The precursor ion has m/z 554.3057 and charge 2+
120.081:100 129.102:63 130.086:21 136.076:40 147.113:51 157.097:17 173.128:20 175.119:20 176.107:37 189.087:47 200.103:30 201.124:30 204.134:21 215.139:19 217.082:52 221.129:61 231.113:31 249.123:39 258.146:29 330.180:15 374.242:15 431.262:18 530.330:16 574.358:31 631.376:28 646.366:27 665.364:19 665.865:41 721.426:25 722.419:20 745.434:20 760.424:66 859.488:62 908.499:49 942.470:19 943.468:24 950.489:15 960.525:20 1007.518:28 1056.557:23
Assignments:
- 120.081: Imm-F
- 129.102: y1-H2O
- 130.086: y1-NH3
- 147.113: y1
- 173.128: internal-TV-CO
- 201.124: internal-TV
- 204.134: y2
- 221.129: a2
- 231.113: b2-H2O
- 249.123: b2
- 330.180: b3-H2O
- 431.262: y4
- 530.330: y5
- 631.376: y6
- 760.424: y7
- 859.488: y8
Rank 1: FTVETVNIGK
Probability: 0.99
Calculated monoisotopic mass: 1106.5972 Da
Error: -0.3 ppm
Precursor neutral mass: 1106.597 Da

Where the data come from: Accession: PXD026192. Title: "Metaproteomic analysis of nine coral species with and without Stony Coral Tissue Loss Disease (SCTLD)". The sample: organism: Pseudodiploria strigosa; material: coral nubbin (tissue with skeleton). Proteins were digested with trypsin. Tandem mass spectra were obtained on Orbitrap Fusion Lumos.